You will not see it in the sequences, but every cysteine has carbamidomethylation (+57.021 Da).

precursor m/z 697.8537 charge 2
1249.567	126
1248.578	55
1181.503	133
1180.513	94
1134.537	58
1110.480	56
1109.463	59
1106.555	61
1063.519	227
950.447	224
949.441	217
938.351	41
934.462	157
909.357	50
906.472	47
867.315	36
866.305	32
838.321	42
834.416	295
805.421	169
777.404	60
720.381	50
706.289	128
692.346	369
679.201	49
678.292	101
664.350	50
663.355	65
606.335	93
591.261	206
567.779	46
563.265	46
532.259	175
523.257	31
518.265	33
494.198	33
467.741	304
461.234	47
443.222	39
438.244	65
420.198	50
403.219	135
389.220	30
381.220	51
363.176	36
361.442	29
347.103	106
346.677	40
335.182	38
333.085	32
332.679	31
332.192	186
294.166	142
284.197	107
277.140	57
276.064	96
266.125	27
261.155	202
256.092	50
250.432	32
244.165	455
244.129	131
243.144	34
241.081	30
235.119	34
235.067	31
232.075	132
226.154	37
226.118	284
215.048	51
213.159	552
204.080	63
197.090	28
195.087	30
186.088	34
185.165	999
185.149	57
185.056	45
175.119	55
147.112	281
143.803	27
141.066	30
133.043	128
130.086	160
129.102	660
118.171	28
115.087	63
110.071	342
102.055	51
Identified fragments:
- y1, 147.112
- y2, 261.155
- y3, 332.192
- y4, 461.234
- b2, 294.166
- b6, 692.346
- b6++, 346.677
- b7, 805.421
- b7++, 403.219
- b8, 934.462
- b8++, 467.741
- b9, 1063.519
- b9++, 532.259
- b10, 1134.537
- b10++, 567.779
- b11, 1248.578
- y1-H2O, 129.102
- y1-NH3, 130.086
- y2-H2O, 243.144
- y2-NH3, 244.129
- y4-H2O, 443.222
- b2-NH3, 277.140
- b9-H2O++, 523.257
- a6, 664.350
- a8, 906.472
- a10, 1106.555
- imm(E), 102.055
- imm(H), 110.071
Interpretation: HRTPAEIEEANK
How sure: very high
Next best: none in contention
Monoisotopic mass: 1393.6950 Da
Precursor error: -1.5 ppm
Bond coverage: 7 of 11
From protein: Cytochrome b-c1 complex subunit Rieske, mitochondrial (fes-1, P07056)
Taxon: Neurospora crassa
Neutral mass: 1393.693 Da
Order not shown by the fragments: H1-R2, T3-E6

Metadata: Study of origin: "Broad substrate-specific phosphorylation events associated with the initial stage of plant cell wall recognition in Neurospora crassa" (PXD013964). The specimen is from Neurospora crassa. Sample conditions: strain: FGSC 2489; genotype: wild type; medium: Vogel's salts, pre-grown on 2% sucrose; treatment: glucomannodextrins; dose: 2 mM; time: 2 minute. Protein cleavage by trypsin. MS/MS acquired on Q Exactive.